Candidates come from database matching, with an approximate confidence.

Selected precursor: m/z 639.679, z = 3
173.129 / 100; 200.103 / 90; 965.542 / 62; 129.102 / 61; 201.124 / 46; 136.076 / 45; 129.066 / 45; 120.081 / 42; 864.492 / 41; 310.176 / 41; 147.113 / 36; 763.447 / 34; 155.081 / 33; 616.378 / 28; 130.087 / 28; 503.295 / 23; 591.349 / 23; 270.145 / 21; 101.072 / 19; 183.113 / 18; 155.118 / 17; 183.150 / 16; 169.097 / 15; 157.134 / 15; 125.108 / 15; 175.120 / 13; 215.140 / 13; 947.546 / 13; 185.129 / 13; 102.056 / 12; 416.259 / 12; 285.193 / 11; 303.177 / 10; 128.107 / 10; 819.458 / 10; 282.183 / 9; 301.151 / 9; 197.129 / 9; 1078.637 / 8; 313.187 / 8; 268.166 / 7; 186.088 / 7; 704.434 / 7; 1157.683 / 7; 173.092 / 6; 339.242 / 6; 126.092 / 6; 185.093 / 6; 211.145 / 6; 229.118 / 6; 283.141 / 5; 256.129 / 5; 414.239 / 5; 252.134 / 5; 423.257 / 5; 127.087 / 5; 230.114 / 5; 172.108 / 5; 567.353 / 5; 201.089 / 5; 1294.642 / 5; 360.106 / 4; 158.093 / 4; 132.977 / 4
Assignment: LSSLEDDPLKDLPALYK (confidence 0.99)
Elemental formula: C87H141N19O29
Monoisotopic mass: 1916.0143 Da
Share of listed intensity explained: 40%
Bond coverage: 9 of 16
Protein: C-terminal processing peptidase-3, periplasmic (ctp, Q0KET9)
Measured neutral mass: 1916.015 Da
Residues the ladder does not order: L1-S2, S3-D7, P8-L9, P13-A14
Ions assigned: 102.056 -> imm(E), 129.102 -> y(1)-H2O, 130.087 -> y(1)-NH3, 136.076 -> imm(Y), 147.113 -> y(1), 173.129 -> a(2), 183.113 -> b(2)-H2O, 201.124 -> b(2), 270.145 -> b(3)-H2O, 282.183 -> int. LPA, 310.176 -> y(2), 423.257 -> y(3), 567.353 -> int. PLKDL, 591.349 -> y(5), 704.434 -> y(6), 819.458 -> y(7), 947.546 -> y(8), 1157.683 -> y(10)

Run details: Organism of origin: Cupriavidus necator H16. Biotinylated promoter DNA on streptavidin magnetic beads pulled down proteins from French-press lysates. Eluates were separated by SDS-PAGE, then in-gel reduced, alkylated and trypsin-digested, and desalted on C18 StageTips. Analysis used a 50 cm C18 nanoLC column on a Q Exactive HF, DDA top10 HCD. Experimental condition: strain: Re2058/pCB113 (derived from H16); material: promoter pull-down eluate from crude protein extract; medium: mineral salts medium with canola oil and urea; treatment: promoter DNA pull-down. Digestion protease: trypsin. Spectra from Q Exactive HF. Peaks come from MaxQuant's processed lists, in which most multiply charged fragments are given as 1+.